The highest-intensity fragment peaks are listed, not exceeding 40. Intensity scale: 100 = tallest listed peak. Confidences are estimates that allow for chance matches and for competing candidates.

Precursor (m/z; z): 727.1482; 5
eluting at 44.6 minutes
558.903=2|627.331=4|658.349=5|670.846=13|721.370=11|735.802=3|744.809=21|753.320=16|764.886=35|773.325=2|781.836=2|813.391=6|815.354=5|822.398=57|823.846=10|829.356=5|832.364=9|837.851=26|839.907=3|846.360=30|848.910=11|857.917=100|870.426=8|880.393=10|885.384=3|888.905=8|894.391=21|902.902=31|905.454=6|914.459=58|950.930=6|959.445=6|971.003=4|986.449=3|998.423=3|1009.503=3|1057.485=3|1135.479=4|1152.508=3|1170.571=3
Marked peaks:
  658.349 y6
  870.426 y8
  627.331 y11^2
  670.846 y12^2
  721.370 y13^2
  764.886 y14^2
  822.398 y15^2
  857.917 y16^2
  914.459 y17^2
  971.003 y18^2
  1152.508 b9
  753.320 b12^2
  846.360 b13^2
  902.902 b14^2
  959.445 b15^2
  1009.503 y9-NH3
  813.391 y15-H2O^2
  848.910 y16-H2O^2
  905.454 y17-H2O^2
  998.423 b8-NH3
  1135.479 b9-NH3
  744.809 b12-NH3^2
  837.851 b13-NH3^2
  894.391 b14-NH3^2
  950.930 b15-NH3^2
  986.449 b16-NH3^2
Proposed sequence: QDFNHVHHHHTDWIIADSTSNIRPDELSGPR
Estimated probability: 90%
Mods: none
Molecular formula: C157H231N51O50
Calculated monoisotopic mass: 3630.7101 Da
Mass error: -1.5 ppm
Share of listed intensity explained: 88%
Bonds covered: 12 of 30
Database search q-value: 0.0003
Observed mass: 3630.705 Da

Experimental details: The sample was prepared from Solanum tuberosum. The study examines how the potato immune regulator StBPA1 controls pattern-recognition receptor signalling and resistance to bacterial wilt and late blight. This run is an in vitro kinase assay in which recombinant GST-StBPA was incubated with the MBP-StBAK1 kinase domain, and phosphorylation sites on StBPA were mapped by LC-MS/MS. Protease: trypsin. Mass spectrometer: Q Exactive.